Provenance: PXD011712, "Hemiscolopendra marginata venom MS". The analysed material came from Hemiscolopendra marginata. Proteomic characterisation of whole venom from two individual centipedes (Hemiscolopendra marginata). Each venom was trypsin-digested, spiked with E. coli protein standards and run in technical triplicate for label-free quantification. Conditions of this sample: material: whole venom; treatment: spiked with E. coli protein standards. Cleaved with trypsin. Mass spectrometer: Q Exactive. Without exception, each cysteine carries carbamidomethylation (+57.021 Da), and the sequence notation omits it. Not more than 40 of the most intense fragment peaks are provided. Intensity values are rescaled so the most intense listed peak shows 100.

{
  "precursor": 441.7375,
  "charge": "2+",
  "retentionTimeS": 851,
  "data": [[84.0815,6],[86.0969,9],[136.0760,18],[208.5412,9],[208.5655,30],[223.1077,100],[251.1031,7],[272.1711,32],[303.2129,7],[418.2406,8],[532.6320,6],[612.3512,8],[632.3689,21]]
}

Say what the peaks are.
* 303.2129 = y2
* 418.2406 = y3
* 632.3689 = y5
* 251.1031 = b2
* 223.1077 = a2
* 84.0815 = immonium K-NH3
* 86.0969 = immonium L/I
* 136.0760 = immonium Y

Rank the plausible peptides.
1. SYTIDRK	0.95

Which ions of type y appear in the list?
y2, y3 and y5.